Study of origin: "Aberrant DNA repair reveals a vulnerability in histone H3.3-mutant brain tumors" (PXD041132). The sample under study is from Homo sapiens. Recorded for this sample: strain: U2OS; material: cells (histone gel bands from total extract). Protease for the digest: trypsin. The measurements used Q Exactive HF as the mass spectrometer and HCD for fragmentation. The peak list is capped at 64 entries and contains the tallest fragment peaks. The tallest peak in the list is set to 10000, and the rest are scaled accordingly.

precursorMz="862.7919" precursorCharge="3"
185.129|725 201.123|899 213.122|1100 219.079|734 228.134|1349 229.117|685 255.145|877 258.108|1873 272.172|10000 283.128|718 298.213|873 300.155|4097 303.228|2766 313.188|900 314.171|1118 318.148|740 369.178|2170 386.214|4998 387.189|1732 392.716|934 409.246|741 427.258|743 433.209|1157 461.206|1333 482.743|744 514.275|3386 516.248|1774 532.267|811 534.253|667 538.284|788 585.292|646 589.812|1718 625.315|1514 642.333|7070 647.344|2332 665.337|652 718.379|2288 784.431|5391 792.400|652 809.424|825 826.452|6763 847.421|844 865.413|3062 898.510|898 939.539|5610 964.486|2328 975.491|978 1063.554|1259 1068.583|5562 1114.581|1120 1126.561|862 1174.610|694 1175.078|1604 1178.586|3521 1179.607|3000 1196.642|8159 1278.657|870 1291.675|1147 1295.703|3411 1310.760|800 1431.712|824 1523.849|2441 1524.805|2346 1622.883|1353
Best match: DK[Propionyl]SFLAM[Oxidation]VVDIVQELK[Propionyl]QQNPR, 90%
Modified residues: propionylation on K2, oxidation on M7 and propionylation on K16
Formula: C114H188N30O36S
Calculated mass: 2585.3523 Da
Mass error: +0.6 ppm
Share of listed intensity explained: 80%
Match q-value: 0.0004
Neutral mass: 2585.354 Da
Order not fixed by the main ion series: D1-K2, P20-R21
Fragment assignments: internal LA = 185.129 | internal DI-CO = 201.123 | internal AM[Oxidation] = 219.079 | internal VQ = 228.134 | internal DI = 229.117 | y2-NH3 = 255.145 | internal QE = 258.108 | y2 = 272.172 | b2-NH3 = 283.128 | internal LK[Propionyl] = 298.213 | b2 = 300.155 | internal K[Propionyl]Q = 313.188 | internal VVD = 314.171 | internal AM[Oxidation]V = 318.148 | b3-H2O = 369.178 | y3 = 386.214 | b3 = 387.189 | internal ELK[Propionyl]-H2O = 409.246 | internal ELK[Propionyl] = 427.258 | b7 2+ = 433.209 | internal M[Oxidation]VVD = 461.206 | b8 2+ = 482.743 | y4 = 514.275 | b4-H2O = 516.248 | b4 = 534.253 | y9-H2O 2+ = 589.812 | y5-NH3 = 625.315 | y5 = 642.333 | b5 = 647.344 | b6 = 718.379 | y6-NH3 = 809.424 | y6 = 826.452 | b7 = 865.413 | y7 = 939.539 | b8 = 964.486 | b9 = 1063.554 | y8 = 1068.583 | b10-CH4SO = 1114.581 | b10 = 1178.586 | y9-NH3 = 1179.607 | y9 = 1196.642 | b11 = 1291.675 | y10 = 1295.703 | y13 = 1622.883